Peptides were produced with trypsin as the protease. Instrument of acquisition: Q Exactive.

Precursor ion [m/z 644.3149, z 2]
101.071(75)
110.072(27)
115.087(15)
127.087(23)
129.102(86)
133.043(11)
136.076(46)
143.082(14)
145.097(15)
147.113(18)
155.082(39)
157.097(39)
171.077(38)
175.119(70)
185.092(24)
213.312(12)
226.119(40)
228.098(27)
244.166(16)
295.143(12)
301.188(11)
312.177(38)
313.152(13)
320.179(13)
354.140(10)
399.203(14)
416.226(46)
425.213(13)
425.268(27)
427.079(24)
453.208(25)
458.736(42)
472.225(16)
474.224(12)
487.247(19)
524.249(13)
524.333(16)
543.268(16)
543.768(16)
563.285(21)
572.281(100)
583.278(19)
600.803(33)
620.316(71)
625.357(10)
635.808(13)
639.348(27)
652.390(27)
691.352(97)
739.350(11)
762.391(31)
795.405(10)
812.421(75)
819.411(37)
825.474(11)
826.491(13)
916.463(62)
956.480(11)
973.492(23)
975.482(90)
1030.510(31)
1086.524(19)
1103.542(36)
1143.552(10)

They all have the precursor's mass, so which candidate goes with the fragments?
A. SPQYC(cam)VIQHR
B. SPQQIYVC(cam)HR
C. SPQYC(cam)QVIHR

C, SPQYC(cam)QVIHR. Counting the matched b and y ions gives 9 for A, 7 for B and 11 for C.

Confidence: 99%
Fragment assignments: 101.071 imm Q; 110.072 imm H; 133.043 imm C(cam); 136.076 imm Y; 157.097 a2; 175.119 y1; 185.092 b2; 295.143 b3-H2O; 312.177 y2; 313.152 b3; 425.268 y3; 524.333 y4; 543.768 y8-NH3++; 600.803 y9++; 635.808 precursor-NH3++; 652.390 y5; 812.421 y6; 975.482 y7; 1086.524 y8-NH3; 1103.542 y8